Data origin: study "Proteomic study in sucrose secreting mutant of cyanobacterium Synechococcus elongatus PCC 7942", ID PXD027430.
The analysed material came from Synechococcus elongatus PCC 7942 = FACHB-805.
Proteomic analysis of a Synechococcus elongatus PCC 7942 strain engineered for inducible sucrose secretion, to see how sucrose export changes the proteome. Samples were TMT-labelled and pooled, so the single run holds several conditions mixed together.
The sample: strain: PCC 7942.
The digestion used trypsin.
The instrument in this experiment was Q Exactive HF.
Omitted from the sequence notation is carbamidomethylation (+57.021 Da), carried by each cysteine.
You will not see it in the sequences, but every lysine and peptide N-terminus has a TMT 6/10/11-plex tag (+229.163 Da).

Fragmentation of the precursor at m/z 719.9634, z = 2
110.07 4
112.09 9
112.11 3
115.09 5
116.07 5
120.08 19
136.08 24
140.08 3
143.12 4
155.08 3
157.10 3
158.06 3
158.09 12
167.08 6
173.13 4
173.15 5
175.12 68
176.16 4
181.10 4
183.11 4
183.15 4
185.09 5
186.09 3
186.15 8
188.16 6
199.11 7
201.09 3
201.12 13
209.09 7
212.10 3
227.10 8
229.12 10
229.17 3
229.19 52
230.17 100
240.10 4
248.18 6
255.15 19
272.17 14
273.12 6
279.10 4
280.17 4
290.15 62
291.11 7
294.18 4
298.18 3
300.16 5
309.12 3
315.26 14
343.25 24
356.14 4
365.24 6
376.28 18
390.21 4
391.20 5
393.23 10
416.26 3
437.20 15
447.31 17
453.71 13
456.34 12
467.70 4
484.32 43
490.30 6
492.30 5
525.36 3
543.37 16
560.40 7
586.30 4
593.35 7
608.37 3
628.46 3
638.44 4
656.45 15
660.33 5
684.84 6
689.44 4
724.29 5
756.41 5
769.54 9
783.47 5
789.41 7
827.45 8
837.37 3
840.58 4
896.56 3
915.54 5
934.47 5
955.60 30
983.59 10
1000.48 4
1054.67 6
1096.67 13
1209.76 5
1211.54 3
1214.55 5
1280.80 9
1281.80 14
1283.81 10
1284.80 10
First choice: LLSILADVLPR
Confidence: 99%
PTMs: only the fixed ones; Calculated mass: 1437.9122 Da; Mass error: +0.0 ppm; Intensity explained: 44%; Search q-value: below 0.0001; Precursor neutral mass: 1437.912 Da; Stretches of unproven order: none
Fragment matches: tag ion at 230.17; y1 at 175.12; y4 at 484.32; b7 at 955.60; b1 at 343.25; y2-NH3 at 255.15; b3 at 543.37; b4 at 656.45; a1 at 315.26; y2 at 272.17; y10 at 1096.67; b2 at 456.34; y1-NH3 at 158.09; y9 at 983.59; imm. R-NH3 at 112.09; b5 at 769.54; b8 at 1054.67; y9 2+ at 492.30; y7 at 783.47; int LAD at 300.16; b6 at 840.58; b4-H2O at 638.44; y8 at 896.56; a4 at 628.46; b3-H2O at 525.36